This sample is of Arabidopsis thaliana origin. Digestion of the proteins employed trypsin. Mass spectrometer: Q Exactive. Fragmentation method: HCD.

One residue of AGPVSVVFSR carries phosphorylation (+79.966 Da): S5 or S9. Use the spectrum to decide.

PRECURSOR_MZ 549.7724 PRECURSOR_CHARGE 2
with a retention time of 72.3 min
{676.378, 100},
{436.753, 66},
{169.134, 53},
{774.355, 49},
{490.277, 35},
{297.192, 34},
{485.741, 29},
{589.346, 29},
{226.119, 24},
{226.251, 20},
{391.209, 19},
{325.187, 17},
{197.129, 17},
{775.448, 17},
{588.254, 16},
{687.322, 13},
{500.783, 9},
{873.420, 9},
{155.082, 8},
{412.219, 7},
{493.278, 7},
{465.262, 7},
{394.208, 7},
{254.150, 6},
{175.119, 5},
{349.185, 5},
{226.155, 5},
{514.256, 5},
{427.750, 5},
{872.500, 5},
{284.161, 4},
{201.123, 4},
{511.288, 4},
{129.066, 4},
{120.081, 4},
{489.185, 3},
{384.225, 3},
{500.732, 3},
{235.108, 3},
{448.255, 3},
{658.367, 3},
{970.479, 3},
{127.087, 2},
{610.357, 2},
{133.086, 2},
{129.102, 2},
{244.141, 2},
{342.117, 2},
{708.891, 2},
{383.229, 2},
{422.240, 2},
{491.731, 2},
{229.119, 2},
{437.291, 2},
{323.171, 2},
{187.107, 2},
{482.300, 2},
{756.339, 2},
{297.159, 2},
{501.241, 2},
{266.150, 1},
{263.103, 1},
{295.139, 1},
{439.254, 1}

S9 is the site: AGPVSVVFS[+79.9663]R. With the modification on S9 there is a fit to b5 at 412.219, y4 at 588.254 and y5 at 687.322; with it on S5 there is not.

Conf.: confident, 99%
Ions assigned: 676.378 y6-H3PO4 | 436.753 y8-H3PO4^2 | 169.134 internal PV-CO | 774.355 y6 | 490.277 y4-H3PO4 | 297.192 a4 | 485.741 y8^2 | 589.346 y5-H3PO4 | 226.119 b3 | 391.209 y3-H3PO4 | 325.187 b4 | 197.129 internal PV | 775.448 y7-H3PO4 | 588.254 y4 | 687.322 y5 | 500.783 prec-H3PO4^2 | 873.420 y7 | 155.082 internal GP | 412.219 b5 | 493.278 b6-H2O | 465.262 y9-H3PO4^2 | 394.208 b5-H2O | 254.150 internal GPV | 175.119 y1 | 514.256 y9^2 | 872.500 y8-H3PO4 | 284.161 internal PVS | 511.288 b6 | 129.066 b2 | 120.081 Imm-F | 489.185 y3 | 384.225 a5 | 970.479 y8 | 127.087 internal GP-CO | 610.357 b7 | 244.141 y2-H3PO4 | 342.117 y2 | 383.229 internal PVSV | 187.107 internal VS | 482.300 internal PVSVV | 756.339 y6-H2O | 266.150 internal PVS-H2O